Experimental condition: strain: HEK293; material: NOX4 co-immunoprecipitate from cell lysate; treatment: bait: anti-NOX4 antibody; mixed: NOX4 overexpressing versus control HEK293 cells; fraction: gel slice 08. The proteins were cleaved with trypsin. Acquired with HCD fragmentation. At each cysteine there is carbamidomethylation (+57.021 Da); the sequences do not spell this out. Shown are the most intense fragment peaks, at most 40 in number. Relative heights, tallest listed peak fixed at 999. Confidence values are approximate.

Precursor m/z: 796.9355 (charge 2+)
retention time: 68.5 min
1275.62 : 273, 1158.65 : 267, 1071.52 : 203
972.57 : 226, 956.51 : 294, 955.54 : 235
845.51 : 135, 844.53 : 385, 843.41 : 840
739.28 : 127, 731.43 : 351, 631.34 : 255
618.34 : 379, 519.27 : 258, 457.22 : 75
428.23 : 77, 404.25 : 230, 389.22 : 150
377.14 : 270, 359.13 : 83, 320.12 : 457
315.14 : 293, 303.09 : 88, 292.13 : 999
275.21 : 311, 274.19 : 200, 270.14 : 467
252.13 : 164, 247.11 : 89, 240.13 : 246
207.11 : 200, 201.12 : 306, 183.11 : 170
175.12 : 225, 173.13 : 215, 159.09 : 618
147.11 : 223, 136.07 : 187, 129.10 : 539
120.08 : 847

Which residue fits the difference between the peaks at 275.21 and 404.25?
Gap 129.04: glutamate (E), residue mass 129.04.

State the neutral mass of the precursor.
1591.856 Da; that is (m/z − 1.00728) times 2.

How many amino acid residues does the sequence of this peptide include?
13 residues long.

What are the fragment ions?
147.11 [y1+], 275.21 [y2+], 404.25 [y3+], 519.27 [y4+], 618.34 [y5+], 731.43 [y6+], 972.57 [y8+], 1158.65 [y9+], 201.12 [b2+], 129.10 [y1-H2O+], 955.54 [y8-NH3+], 183.11 [b2-H2O+], 270.14 [b3-H2O+], 173.13 [a2+], 315.14 [int(WQ)], 428.23 [int(WQL)], 457.22 [int(IVDE)], 120.08 [immonium F], 159.09 [immonium W]

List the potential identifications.
LSSFWQLIVDEKK (confident)

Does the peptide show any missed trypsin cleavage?
1; cleavage was missed after K12.

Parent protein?
Stalled ribosome sensor GCN1 (GCN1, Q92616), residues 510 to 522.